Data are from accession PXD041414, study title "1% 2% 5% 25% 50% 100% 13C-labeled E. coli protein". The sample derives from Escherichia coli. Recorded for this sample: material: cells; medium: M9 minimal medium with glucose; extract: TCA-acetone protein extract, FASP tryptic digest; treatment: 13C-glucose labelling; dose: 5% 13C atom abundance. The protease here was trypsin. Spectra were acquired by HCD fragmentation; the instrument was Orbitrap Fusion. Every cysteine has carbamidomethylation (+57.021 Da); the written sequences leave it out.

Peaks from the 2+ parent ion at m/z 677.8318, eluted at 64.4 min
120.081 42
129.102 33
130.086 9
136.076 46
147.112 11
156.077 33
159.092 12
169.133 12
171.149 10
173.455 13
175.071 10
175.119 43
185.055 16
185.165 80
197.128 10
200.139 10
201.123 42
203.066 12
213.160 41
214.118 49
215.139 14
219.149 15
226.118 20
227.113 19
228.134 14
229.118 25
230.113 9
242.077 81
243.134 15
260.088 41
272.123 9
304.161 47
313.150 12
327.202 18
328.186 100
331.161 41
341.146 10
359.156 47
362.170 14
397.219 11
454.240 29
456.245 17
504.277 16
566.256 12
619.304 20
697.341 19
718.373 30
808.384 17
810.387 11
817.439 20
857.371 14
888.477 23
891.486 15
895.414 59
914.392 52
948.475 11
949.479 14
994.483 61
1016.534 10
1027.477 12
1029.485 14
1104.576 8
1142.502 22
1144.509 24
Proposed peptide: VLDIGCGWGGLAH
Conf.: 0.99
Backbone bonds with an ion: 9 of 12
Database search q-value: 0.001
From protein: Cyclopropane-fatty-acyl-phospholipid synthase (cfa, P0A9H7)
Protein's organism: Escherichia coli
Precursor neutral mass: 1353.649 Da
Termini: one end was not made by the enzyme
Order not shown by the fragments: V1-L2, G7-W8, G10-L11
Interpreted peaks:
156.077 → y1
159.092 → W immonium
185.165 → a2
213.160 → b2
227.113 → y2
228.134 → internal GGL
328.186 → b3
397.219 → y4
454.240 → y5
697.341 → y7
857.371 → y8
914.392 → y9
1027.477 → y10
1142.502 → y11